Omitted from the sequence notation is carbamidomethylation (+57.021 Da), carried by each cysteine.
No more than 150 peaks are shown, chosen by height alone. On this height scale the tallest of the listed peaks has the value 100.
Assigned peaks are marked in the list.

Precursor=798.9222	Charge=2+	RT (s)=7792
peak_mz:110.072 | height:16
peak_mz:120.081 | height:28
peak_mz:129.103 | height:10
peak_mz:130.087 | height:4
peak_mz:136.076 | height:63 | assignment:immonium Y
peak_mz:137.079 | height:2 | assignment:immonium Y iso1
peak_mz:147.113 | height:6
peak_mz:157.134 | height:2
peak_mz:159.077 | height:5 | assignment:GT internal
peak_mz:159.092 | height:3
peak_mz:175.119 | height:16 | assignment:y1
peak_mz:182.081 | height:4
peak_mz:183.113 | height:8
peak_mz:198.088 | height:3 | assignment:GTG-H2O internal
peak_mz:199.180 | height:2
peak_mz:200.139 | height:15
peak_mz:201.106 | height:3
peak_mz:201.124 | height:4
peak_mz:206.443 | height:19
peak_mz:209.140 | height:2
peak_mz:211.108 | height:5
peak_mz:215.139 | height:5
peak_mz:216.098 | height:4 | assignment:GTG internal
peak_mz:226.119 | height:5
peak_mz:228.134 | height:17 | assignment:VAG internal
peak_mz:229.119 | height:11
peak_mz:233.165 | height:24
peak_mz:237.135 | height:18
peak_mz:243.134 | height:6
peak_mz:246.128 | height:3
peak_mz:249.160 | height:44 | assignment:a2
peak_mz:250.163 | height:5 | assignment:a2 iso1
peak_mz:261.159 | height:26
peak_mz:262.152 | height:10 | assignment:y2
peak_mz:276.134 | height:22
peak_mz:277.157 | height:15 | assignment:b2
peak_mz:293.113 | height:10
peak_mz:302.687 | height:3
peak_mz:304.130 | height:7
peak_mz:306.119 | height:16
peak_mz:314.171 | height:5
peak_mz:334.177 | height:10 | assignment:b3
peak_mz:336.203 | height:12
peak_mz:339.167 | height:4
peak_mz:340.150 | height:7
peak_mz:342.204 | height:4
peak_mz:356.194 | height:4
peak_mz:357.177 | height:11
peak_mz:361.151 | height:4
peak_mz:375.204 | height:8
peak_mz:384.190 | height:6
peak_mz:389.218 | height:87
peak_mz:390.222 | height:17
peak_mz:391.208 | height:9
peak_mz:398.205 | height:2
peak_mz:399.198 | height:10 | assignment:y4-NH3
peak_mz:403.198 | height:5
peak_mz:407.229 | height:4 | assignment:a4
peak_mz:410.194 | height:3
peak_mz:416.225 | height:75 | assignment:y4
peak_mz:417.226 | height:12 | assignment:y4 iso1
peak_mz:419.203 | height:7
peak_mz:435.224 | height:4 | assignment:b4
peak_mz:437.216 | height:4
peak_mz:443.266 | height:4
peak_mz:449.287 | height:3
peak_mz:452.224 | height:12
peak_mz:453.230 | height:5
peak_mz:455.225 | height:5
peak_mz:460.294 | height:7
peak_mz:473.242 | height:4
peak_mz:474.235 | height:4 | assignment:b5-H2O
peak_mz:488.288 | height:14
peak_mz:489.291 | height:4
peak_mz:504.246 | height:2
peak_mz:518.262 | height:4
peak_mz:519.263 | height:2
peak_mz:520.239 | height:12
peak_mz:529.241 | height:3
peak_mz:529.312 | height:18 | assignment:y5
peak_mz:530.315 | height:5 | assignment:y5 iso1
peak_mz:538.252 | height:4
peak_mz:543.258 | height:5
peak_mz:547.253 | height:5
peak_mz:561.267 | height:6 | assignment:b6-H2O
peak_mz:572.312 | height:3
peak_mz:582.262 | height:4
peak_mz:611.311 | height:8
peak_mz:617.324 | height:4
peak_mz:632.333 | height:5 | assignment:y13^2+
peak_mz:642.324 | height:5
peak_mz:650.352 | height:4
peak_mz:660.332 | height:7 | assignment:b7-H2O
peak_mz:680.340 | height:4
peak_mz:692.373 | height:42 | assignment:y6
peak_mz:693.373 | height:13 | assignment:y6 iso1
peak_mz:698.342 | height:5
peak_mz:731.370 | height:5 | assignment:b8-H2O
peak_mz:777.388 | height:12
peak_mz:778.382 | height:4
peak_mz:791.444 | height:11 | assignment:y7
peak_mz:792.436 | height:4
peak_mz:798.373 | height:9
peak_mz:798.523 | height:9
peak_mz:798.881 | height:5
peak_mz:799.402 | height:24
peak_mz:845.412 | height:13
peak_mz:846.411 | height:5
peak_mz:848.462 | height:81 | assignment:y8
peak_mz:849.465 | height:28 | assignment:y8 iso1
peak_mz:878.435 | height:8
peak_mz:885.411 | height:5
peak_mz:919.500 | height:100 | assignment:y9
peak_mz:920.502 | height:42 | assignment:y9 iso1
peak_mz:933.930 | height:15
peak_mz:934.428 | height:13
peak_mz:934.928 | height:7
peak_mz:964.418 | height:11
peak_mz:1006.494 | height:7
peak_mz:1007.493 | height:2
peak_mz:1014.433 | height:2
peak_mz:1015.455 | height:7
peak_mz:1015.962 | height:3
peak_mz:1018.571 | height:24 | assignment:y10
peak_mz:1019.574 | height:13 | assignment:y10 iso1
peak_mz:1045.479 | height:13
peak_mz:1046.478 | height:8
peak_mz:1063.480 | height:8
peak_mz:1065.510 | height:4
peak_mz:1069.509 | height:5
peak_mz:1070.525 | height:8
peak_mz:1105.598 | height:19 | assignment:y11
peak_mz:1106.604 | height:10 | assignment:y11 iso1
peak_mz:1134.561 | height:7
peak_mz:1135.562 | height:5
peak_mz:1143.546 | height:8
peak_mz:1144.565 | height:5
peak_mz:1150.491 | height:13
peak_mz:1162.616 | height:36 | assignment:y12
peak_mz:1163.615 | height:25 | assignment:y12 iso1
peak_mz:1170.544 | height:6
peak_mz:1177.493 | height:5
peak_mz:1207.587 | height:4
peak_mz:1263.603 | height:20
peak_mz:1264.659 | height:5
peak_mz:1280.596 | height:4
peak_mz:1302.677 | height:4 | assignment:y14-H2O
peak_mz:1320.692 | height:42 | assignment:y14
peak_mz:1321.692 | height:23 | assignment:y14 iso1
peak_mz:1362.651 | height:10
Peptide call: LYGTGSVAGVYLPGSR [near certain, 99%]
Modified residues: none | Monoisotopic mass: 1595.8308 Da | Mass error: -0.6 ppm | Share of listed intensity explained: 48% | Backbone bonds with an ion: 13 of 15 | Organism: Homo sapiens | Residues whose order the peaks leave open: L1-Y2, P13-G14

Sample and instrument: Sample source (organism): Homo sapiens. Sample conditions: strain: OVISE; material: cultured cells; genotype: ARID1A mutant with tet-inducible wild-type ARID1A; treatment: doxycycline (ARID1A induction); dose: 1 µg/ml; time: 96 h; medium: RPMI 1640 with 10% fetal calf serum. The method of fragmentation was HCD.